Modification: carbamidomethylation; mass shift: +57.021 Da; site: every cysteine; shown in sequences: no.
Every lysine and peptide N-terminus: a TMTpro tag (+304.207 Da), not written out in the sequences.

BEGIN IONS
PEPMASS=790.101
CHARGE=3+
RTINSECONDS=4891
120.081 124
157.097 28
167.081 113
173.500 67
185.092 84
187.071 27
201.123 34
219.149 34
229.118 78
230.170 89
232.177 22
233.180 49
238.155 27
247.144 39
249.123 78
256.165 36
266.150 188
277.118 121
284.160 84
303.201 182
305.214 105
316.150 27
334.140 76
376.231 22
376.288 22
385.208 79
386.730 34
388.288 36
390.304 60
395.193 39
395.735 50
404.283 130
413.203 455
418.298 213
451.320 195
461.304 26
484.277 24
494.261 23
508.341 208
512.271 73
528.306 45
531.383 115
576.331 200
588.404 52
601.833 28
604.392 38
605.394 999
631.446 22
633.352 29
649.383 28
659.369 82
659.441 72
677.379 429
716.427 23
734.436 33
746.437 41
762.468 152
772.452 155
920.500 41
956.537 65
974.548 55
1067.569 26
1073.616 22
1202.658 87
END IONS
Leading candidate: VGDTIPSVEVFEGEPGK (prob. 99%)
Theoretical neutral mass: 2367.2819 Da
Matched intensity: 77%
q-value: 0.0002
Species: Rattus norvegicus
Observed mass: 2367.281 Da
Fragment ions: F immonium at 120.08, internal PS-CO at 157.10, internal PS-H2O at 167.08, internal PS at 185.09, internal EG at 187.07, internal VE-CO at 201.12, internal VF-CO at 219.15, internal VE at 229.12, internal VF at 247.14, internal FE-CO at 249.12, internal PSV-H2O at 266.15, internal FE at 277.12, internal PSV at 284.16, y3(2+) at 303.20, intact tag at 305.21, internal SVE at 316.15, internal FEG at 334.14, a1 at 376.29, b1 at 404.28, internal PSVE at 413.20, y1 at 451.32, b2 at 461.30, y2 at 508.34, internal PSVEV at 512.27, b3 at 576.33, y3 at 605.39, a4 at 649.38, b4-H2O at 659.37, b4 at 677.38, y4-H2O at 716.43, y4 at 734.44, b5-H2O at 772.45, y6 at 920.50, b7-H2O at 956.54, b7 at 974.55, y7 at 1067.57, b8 at 1073.62, b9 at 1202.66

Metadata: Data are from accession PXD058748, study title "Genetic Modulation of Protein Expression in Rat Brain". Sample organism: Rattus norvegicus. Conditions of this sample: material: whole brain. Cleaved with trypsin. Spectra were acquired by HCD fragmentation; the instrument was Orbitrap Fusion.